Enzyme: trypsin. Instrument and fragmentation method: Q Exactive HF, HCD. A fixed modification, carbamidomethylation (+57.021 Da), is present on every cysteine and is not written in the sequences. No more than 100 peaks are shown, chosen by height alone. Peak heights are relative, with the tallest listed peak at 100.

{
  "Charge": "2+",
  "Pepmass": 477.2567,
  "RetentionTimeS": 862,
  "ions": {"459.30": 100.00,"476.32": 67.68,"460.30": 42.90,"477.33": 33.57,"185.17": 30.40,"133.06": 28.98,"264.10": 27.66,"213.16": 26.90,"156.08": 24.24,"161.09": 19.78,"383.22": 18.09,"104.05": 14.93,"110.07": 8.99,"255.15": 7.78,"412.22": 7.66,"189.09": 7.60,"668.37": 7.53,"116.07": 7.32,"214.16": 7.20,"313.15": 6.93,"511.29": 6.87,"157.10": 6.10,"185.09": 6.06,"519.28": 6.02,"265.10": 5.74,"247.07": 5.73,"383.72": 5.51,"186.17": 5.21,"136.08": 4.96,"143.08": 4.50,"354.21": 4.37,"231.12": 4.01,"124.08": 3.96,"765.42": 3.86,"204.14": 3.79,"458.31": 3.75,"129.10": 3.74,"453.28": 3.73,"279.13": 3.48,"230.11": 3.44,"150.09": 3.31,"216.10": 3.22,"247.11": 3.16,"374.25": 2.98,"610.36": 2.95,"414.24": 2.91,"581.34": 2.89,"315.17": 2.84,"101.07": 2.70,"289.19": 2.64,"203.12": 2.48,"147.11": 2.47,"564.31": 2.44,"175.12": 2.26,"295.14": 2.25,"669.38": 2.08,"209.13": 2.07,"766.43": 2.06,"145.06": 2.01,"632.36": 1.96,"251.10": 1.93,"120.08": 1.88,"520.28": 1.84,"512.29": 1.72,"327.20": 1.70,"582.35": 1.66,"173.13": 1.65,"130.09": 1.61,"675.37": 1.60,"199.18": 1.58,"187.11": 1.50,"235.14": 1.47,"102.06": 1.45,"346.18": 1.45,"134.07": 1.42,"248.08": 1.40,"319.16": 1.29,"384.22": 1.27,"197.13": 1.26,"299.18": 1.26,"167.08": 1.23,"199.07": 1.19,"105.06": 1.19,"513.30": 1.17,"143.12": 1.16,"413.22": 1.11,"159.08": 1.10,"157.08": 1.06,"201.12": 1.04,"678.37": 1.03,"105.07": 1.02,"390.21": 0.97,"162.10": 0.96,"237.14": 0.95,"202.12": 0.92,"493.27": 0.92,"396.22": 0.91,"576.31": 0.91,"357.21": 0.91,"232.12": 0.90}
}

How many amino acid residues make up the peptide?
Residues: 9.

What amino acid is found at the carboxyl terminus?
Histidine, H.

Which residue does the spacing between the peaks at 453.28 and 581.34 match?
The gap amounts to 128.06; the matching residue is glutamine (Q) at residue mass 128.06.

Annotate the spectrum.
  156.08 y1 +H
  255.15 y2 +V
  354.21 y3 +V
  453.28 y4 +V
  581.34 y5 +Q
  668.37 y6 +S
  765.42 y7 +P
  383.22 y7++
  189.09 b2 +TS
  237.14 y2-H2O
  564.31 y5-NH3
  161.09 a2
  295.14 internal PSQ-H2O
  313.15 internal PSQ
  315.17 internal SQV
  327.20 internal QVV
  412.22 internal PSQV
  414.24 internal SQVV
  511.29 internal PSQVV
  610.36 internal PSQVVV
  101.07 immonium Q
  110.07 immonium H
  157.08 y1 13C
  162.10 a2 13C
  383.72 y7++ 13C
  384.22 y7++ 13C2
  413.22 internal PSQV 13C
  512.29 internal PSQVV 13C
  582.35 y5 13C
  669.38 y6 13C
  766.43 y7 13C

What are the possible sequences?
TSPSQVVVH, probability 0.99